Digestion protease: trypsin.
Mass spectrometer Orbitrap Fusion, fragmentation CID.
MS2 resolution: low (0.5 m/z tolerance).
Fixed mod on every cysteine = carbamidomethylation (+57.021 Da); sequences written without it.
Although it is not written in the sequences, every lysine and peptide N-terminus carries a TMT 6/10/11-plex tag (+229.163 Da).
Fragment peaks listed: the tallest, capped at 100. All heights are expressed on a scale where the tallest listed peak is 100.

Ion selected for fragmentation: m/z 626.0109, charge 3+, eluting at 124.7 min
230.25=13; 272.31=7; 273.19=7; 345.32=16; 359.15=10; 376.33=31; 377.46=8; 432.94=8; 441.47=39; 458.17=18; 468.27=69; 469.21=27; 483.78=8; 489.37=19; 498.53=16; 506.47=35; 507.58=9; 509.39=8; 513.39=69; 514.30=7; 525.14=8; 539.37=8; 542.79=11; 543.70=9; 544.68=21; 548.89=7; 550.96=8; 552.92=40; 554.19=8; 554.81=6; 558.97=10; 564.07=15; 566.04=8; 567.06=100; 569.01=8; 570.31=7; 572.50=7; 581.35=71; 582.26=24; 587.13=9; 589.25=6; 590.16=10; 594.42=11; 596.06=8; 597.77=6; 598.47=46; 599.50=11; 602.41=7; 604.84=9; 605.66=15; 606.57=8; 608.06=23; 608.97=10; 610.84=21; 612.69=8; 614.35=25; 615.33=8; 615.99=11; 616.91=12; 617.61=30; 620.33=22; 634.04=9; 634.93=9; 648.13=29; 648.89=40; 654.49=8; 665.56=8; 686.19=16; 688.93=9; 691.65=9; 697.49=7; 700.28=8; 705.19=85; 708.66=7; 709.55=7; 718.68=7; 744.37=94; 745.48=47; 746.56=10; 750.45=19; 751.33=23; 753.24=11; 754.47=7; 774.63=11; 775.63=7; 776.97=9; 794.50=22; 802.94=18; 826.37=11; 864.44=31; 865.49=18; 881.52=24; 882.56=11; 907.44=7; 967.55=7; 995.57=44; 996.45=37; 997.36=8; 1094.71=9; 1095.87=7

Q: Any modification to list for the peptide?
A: No reportable modification.

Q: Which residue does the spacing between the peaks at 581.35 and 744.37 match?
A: A gap of 163.02 fits tyrosine (Y), residue mass 163.06.

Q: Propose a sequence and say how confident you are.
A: YLPFNMHYLPVPR 99%

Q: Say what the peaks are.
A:
- 567.06: b7^2
- 744.37: y6
- 705.19: b9^2
- 581.35: y5
- 468.27: y4
- 745.48: y6 iso1
- 995.57: b6
- 441.47: y7^2
- 506.47: y8^2 or b2
- 864.44: b5
- 376.33: y9^3
- 469.21: y4 iso1
- 881.52: y7
- 582.26: y5 iso1
- 620.33: precursor-H2O^3
- 750.45: b4
- 802.94: b11^2
- 865.49: b5 iso1
- 564.07: y9^2
- 882.56: y7 iso1

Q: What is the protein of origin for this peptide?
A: Uncharacterized protein (PAPYR_6590, A0ABQ8UEW2), residues 501 to 513.

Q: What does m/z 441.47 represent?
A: m/z 441.47 is assigned as y7^2, that is, the last 7 residues (HYLPVPR), charge 2+.